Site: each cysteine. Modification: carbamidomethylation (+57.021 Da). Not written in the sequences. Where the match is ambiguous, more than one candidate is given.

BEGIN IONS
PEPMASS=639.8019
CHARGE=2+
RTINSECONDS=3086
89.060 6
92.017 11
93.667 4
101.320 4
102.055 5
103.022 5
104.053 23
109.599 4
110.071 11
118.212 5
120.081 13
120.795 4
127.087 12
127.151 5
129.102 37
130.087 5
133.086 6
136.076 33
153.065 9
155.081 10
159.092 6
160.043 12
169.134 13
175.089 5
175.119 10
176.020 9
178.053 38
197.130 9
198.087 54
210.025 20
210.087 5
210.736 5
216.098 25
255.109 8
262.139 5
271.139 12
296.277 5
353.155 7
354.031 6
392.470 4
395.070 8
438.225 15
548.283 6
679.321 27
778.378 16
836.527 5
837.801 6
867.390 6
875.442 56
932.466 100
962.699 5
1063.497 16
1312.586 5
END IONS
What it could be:
1. GSAMGPVMN[-17.0265]YLR (70%)
Annotated peaks:
y(8): 932.466
y(7): 875.442
b(3)-18: 198.087
imm Y: 136.076
y(5): 679.321
b(3): 216.098
imm M: 104.053
y(9): 1063.497
y(7)^2+: 438.225
internal PV-28: 169.134
internal GP-28: 127.087
y(1): 175.119
internal GP: 155.081
internal PV: 197.130
y(4): 548.283

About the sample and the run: The sample material stems from Arabidopsis thaliana. Conditions of this sample: strain: Col-0; material: seedlings; time: 2 weeks old. The proteins were cleaved with trypsin. MS instrument: Q Exactive | fragmentation: HCD.